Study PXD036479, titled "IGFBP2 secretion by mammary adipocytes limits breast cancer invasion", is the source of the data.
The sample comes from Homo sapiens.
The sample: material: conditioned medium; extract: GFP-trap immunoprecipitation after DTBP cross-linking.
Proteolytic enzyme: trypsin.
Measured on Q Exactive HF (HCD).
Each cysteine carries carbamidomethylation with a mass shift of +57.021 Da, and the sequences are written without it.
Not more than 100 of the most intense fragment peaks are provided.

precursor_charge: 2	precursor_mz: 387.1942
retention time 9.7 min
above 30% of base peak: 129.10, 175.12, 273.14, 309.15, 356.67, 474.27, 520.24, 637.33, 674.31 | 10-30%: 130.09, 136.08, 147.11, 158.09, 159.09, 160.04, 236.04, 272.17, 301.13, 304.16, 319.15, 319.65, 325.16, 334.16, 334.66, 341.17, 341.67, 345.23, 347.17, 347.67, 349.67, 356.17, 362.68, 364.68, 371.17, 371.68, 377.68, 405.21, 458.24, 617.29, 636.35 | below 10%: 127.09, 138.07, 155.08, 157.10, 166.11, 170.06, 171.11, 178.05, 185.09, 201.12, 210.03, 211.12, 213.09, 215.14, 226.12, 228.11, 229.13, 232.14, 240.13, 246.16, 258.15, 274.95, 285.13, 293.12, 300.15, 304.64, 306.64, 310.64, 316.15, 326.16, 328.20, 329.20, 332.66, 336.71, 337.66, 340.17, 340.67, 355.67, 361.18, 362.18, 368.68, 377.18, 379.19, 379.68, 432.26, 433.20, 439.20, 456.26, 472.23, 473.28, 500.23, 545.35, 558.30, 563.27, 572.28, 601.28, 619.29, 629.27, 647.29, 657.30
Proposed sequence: VGPDTER - almost certain
Modified residues: none
Chemical formula: C31H52N10O13
Calculated monoisotopic mass: 772.3715 Da
Error: +3.0 ppm
Explained intensity: 25%
Cleavages seen: 6 of 6
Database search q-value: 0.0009
Source protein: Ubiquitin-like modifier-activating enzyme 1 (UBA1, P22314)
Location: 552-558
Organism: Homo sapiens
Observed mass: 772.374 Da
Order not shown by the fragments: none
Peaks accounted for: 129.10 (a2) | 157.10 (b2) | 158.09 (y1-NH3) | 175.12 (y1) | 300.15 (y5-H2O++) | 304.16 (y2) | 309.15 (y5++) | 337.66 (y6++) | 405.21 (y3) | 520.24 (y4) | 617.29 (y5) | 674.31 (y6)